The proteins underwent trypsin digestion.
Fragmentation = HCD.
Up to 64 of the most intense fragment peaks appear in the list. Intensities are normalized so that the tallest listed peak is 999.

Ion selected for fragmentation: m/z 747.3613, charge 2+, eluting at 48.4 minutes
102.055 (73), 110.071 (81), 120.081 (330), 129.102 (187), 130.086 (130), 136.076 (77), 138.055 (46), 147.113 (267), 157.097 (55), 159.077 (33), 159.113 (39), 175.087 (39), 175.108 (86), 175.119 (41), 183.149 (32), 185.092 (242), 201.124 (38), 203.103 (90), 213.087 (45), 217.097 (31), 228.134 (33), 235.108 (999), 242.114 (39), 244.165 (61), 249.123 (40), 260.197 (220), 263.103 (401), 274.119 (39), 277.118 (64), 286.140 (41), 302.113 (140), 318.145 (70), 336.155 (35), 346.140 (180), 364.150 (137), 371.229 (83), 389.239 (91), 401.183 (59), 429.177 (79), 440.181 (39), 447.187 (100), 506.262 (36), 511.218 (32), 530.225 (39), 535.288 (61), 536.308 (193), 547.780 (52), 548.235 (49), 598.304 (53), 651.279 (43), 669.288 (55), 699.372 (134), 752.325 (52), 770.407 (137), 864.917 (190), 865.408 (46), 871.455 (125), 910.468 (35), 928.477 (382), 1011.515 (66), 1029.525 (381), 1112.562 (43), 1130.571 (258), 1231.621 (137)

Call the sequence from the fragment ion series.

The precursor ion (m/z 747.3613, charge 2+) has a neutral mass of 1492.708 Da.

y ladder (C-terminus first), start = water + proton (19.018):
y1 147.113: +128.095 = K
y2 260.197: +113.084 = L/I
y3 389.239: +129.042 = E
y4 536.308: +147.069 = F
y5 699.372: +163.064 = Y
y6 770.407: +71.035 = A
y7 871.455: +101.048 = T
y8 928.477: +57.022 = G
y9 1029.525: +101.048 = T
y10 1130.571: +101.046 = T
y11 1231.621: +101.050 = T
From the last y ion to the whole peptide (MH+): 262.09 = a gap that may be D + F, or M + M (this step gives no order)

Series: b; read from: N-terminus; start: a proton (1.007):
b2 263.103: +262.096 = a gap that may be D + F, or M + M (this step gives no order)
b3 364.150: +101.047 = T

From these steps alone: {262.096}TTTGTAYFELK. L is written for L/I.

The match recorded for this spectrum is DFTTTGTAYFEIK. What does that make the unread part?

- DF: calculated 262.095, observed 262.096
Peptide mass: 1492.709 Da (calculated).

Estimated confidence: firm, 99%
Peak labels: 102.055 (imm E), 120.081 (imm F), 129.102 (y1-H2O), 130.086 (y1-NH3), 136.076 (imm Y), 147.113 (y1), 159.077 (internal TG), 175.108 (internal TT-CO), 185.092 (internal TT-H2O), 203.103 (internal TT), 235.108 (a2), 249.123 (internal FT), 260.197 (y2), 263.103 (b2), 277.118 (internal FE), 336.155 (a3), 346.140 (b3-H2O), 364.150 (b3), 371.229 (y3-H2O), 389.239 (y3), 440.181 (internal YFE), 447.187 (b4-H2O), 506.262 (y9-H2O^2), 511.218 (internal AYFE), 536.308 (y4), 548.235 (b5-H2O), 699.372 (y5), 770.407 (y6), 871.455 (y7), 910.468 (y8-H2O), 928.477 (y8), 1011.515 (y9-H2O), 1029.525 (y9), 1112.562 (y10-H2O), 1130.571 (y10), 1231.621 (y11)